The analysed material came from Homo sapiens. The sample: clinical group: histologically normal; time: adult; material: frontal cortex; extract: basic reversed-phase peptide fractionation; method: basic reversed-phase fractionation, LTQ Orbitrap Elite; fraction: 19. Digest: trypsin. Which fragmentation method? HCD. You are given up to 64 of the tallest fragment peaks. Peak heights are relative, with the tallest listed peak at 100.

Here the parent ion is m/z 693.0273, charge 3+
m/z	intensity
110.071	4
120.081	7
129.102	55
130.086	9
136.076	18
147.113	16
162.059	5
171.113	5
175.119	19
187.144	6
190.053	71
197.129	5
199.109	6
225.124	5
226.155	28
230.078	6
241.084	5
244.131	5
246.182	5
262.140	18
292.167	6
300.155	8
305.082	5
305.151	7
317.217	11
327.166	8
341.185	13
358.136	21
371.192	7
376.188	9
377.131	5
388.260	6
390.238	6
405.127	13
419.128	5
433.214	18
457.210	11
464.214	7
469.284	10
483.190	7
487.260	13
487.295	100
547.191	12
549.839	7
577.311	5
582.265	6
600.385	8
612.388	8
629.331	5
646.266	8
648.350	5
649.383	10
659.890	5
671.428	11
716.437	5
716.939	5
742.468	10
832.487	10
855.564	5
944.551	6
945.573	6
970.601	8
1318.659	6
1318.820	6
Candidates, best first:
1) [Acetyl]-M[Oxidation]DNQVLGYKDLAAIPKDK (confidence 0.99)
Mods: acetylation on the N-terminus and oxidation on M1; Molecular formula: C91H149N23O30S; Monoisotopic mass: 2076.0561 Da; Intensity explained: 56%; Source protein: Dematin (DMTN, Q08495); Location: 34-51; Species: Homo sapiens; Neutral mass: 2076.060 Da; Residues the ladder does not order: G7-Y8, K9-L11
Peak identities:
| m/z | ion |
|---|---|
| 147.113 | y1+ |
| 262.140 | y2+ |
| 390.238 | y3+ |
| 487.295 | y4+ |
| 600.385 | y5+ |
| 671.428 | y6+ |
| 742.468 | y7+ |
| 549.839 | y10++ |
| 659.890 | y12++ |
| 190.053 | b1+ |
| 305.082 | b2+ |
| 419.128 | b3+ |
| 547.191 | b4+ |
| 646.266 | b5+ |
| 129.102 | y1-H2O+ |
| 130.086 | y1-NH3+ |
| 244.131 | y2-H2O+ |
| 469.284 | y4-H2O+ |
| 241.084 | b2-CH4SO+ |
| 483.190 | b4-CH4SO+ |
| 162.059 | a1+ |
| 341.185 | internal-PKD |
| 457.210 | internal-DNQV |
| 136.076 | imm(Y) |